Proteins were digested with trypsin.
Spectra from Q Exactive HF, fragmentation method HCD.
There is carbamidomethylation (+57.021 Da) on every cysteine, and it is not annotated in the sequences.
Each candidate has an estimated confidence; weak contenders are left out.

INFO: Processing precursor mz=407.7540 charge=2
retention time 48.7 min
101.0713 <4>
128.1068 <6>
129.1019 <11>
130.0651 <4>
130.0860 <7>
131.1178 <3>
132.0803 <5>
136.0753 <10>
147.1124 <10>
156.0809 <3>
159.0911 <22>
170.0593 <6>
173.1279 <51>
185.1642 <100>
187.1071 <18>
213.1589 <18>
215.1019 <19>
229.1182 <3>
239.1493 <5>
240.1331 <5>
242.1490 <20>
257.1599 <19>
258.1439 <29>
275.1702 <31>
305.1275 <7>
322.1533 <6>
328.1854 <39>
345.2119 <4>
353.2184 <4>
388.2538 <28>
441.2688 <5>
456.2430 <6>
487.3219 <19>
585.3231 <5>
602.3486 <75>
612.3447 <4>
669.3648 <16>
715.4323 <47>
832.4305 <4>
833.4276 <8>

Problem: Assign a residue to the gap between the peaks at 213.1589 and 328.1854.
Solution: gap=115.0265; residue=aspartate (D); residue mass=115.0269

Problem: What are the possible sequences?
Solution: VLDVLQK
Assignment confidence: very high, 99%

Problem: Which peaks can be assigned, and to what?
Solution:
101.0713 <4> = Q immonium
128.1068 <6> = ?
129.1019 <11> = y1-H2O+
130.0651 <4> = ?
130.0860 <7> = y1-NH3+
131.1178 <3> = ?
132.0803 <5> = ?
136.0753 <10> = ?
147.1124 <10> = y1+
156.0809 <3> = ?
159.0911 <22> = ?
170.0593 <6> = ?
173.1279 <51> = ?
185.1642 <100> = a2+
187.1071 <18> = internal-DV-CO
213.1589 <18> = b2+
215.1019 <19> = internal-DV
229.1182 <3> = internal-LD
239.1493 <5> = ?
240.1331 <5> = ?
242.1490 <20> = internal-LQ
257.1599 <19> = y2-H2O+
258.1439 <29> = y2-NH3+
275.1702 <31> = y2+
305.1275 <7> = ?
322.1533 <6> = ?
328.1854 <39> = b3+
345.2119 <4> = ?
353.2184 <4> = ?
388.2538 <28> = y3+
441.2688 <5> = internal-LDVL
456.2430 <6> = internal-DVLQ
487.3219 <19> = y4+
585.3231 <5> = y5-NH3+
602.3486 <75> = y5+
612.3447 <4> = ?
669.3648 <16> = ?
715.4323 <47> = y6+
832.4305 <4> = ?
833.4276 <8> = ?